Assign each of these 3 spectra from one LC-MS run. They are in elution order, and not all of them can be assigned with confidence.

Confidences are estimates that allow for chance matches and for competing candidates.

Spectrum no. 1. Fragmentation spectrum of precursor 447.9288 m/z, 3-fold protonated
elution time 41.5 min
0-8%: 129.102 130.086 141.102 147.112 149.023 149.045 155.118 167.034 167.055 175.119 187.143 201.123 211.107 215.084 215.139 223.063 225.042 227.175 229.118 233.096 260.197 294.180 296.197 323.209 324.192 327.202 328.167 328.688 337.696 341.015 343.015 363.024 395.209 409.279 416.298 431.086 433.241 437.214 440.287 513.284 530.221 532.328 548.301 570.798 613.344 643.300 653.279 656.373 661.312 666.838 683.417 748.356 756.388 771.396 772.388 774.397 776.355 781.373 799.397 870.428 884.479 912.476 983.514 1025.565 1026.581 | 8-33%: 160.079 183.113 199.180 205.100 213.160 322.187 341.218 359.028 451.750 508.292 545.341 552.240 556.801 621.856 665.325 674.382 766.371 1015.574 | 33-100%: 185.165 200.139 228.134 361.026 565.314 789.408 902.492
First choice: VINLIDEERKI (confidence 0.99)
Precursor mass error: -1.3 ppm; Backbone bonds with an ion: 9 of 10
Fragment ions:
ion	m/z
a2	185.17
internal LI-28	199.18
y3-17(2+)	200.14
internal ID-28	201.12
b2	213.16
internal LI	227.18
internal IN	228.13
internal ID	229.12
y2	260.20
b3	327.20
y5-18(2+)	328.69
y5(2+)	337.70
internal INL	341.22
y6(2+)	395.21
y3	416.30
b4	440.29
y7(2+)	451.75
y8(2+)	508.29
internal DEER	530.22
y4	545.34
y9-17(2+)	556.80
y9(2+)	565.31
y10-17(2+)	613.34
y10(2+)	621.86
y5-18	656.37
y5	674.38
y6-18	771.40
y6-17	772.39
y6	789.41
y7-18	884.48
y7	902.49
y8	1015.57

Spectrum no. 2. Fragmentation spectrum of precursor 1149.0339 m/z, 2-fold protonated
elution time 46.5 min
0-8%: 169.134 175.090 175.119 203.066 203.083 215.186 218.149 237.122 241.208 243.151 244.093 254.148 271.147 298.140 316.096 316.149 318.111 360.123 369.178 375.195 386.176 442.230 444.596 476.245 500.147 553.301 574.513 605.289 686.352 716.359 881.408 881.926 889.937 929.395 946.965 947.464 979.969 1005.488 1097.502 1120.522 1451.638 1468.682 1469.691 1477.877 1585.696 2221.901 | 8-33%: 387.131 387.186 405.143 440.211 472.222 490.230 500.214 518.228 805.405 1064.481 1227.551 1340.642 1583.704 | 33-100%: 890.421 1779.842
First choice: AMDSLPVN[Deamidated]QLYGSDSLETAER (confidence 0.50) or AMDSLPVNQ[Deamidated]LYGSDSLETAER (confidence 0.50)
Fragment ions (top candidate):
ion	m/z
a2	175.09
y1	175.12
internal DS	203.07
b2	203.08
internal N[Deamidated]Q	244.09
internal DSL-18	298.14
internal DSL	316.15
b3	318.11
y3	375.20
b4-18	387.13
b4	405.14
internal PVN[Deamidated]Q	440.21
y4	476.25
a5	490.23
b5-18	500.21
b5	518.23
internal PVN[Deamidated]QL	553.30
y5	605.29
internal PVN[Deamidated]QLY	716.36
y7	805.41
y16-18(2+)	881.41
y16(2+)	890.42
y17(2+)	946.97
y17(2+) M+1	947.46
y10	1064.48
y11	1227.55
y12	1340.64
y13	1468.68
y14	1583.70
y16	1779.84

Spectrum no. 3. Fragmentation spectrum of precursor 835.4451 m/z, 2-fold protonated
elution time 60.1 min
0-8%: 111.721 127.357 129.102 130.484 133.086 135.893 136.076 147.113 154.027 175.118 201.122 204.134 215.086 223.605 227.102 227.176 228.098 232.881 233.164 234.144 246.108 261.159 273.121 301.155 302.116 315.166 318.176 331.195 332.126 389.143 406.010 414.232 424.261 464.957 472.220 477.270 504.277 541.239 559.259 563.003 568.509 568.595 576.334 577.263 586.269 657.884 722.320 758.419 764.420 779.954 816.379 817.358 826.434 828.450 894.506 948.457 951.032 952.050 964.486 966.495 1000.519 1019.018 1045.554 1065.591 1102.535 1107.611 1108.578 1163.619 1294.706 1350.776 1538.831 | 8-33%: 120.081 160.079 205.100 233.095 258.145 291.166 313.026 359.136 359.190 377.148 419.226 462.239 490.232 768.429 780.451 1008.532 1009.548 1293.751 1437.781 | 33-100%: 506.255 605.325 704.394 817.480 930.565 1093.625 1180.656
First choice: MTSGLSYILVVSQGSK (confidence 0.99)
Precursor mass error: -0.0 ppm; Backbone bonds with an ion: 15 of 15
Fragment ions:
ion	m/z
y1-18	129.10
Imm-Y	136.08
y1	147.11
internal LS	201.12
a2	205.10
b2-18	215.09
internal IL	227.18
internal TSG-18	228.10
b2	233.10
y2	234.14
internal TSG	246.11
internal SGL	258.15
internal SQG	273.12
y3	291.17
b3-18	302.12
internal VSQ	315.17
b4-18	359.14
internal TSGL	359.19
b4	377.15
internal VVSQ	414.23
y4	419.23
a5	462.24
b5-18	472.22
internal LSYI	477.27
b5	490.23
y5	506.26
b6-18	559.26
b6	577.26
y6	605.33
y7	704.39
b7-18	722.32
y8	817.48
precursor-18(2+)	826.43
y9	930.57
b9	966.50
y10	1093.63
y11-17	1163.62
y11	1180.66
y12	1293.75
y13	1350.78
y14	1437.78
y15	1538.83

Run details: The sample derives from Homo sapiens. Fragmented using HCD.